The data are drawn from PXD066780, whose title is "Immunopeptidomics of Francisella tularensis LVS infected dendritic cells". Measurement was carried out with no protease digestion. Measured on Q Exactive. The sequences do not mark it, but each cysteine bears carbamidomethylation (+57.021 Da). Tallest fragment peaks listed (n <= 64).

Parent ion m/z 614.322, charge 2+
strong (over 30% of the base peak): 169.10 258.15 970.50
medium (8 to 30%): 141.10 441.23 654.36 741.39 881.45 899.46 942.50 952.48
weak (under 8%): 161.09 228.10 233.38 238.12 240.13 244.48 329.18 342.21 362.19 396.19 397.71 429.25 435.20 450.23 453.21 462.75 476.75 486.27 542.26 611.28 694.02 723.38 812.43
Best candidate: KAAASGPASASAPAA
Confidence: secure, 99%
PTMs: none | Theoretical neutral mass: 1226.6255 Da | Matched intensity: 93% | Organism: Mus musculus | Precursor neutral mass: 1226.629 Da | Stretches of unproven order: K1-A4, P7-A8
Fragment assignments:
* 161.09 = y2
* 258.15 = y3
* 329.18 = y4
* 342.21 = b4
* 429.25 = b5
* 486.27 = b6
* 654.36 = b8
* 741.39 = b9
* 812.43 = b10
* 899.46 = b11
* 450.23 = b11 2+
* 970.50 = b12
* 240.13 = y3-H2O
* 723.38 = b9-H2O
* 362.19 = b9-H2O 2+
* 397.71 = b10-H2O 2+
* 881.45 = b11-H2O
* 441.23 = b11-H2O 2+
* 952.48 = b12-H2O
* 476.75 = b12-H2O 2+
* 942.50 = a12
* 141.10 = internal-PA-CO
* 169.10 = internal-PA